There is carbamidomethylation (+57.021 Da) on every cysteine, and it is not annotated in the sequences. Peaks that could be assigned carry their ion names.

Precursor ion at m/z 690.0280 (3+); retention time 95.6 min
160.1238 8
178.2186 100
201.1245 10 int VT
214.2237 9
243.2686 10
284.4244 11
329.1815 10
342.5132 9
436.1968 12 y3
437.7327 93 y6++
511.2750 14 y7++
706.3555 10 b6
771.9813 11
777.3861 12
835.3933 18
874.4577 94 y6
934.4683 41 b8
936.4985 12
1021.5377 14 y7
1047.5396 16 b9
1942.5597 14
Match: VPQFSFLDIFPK[GG]VTCR, probability 0.90
Monoisotopic mass: 2067.0612 Da
Bonds covered: 5 of 15
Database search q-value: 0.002
Taxon: Homo sapiens
Precursor neutral mass: 2067.062 Da
Stretches of unproven order: V1-F6, L7-D8, P11-V13, T14-R16

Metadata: This sample is of Homo sapiens origin. Sample details: strain: HEK293T; material: cells; genotype: mysterin RING finger and RZ finger mutant (H4014N/H4509A) overexpression; extract: K-ε-GG ubiquitin remnant peptide enrichment. Enzyme used for proteolysis: trypsin. Acquisition: HCD on Orbitrap Fusion Lumos.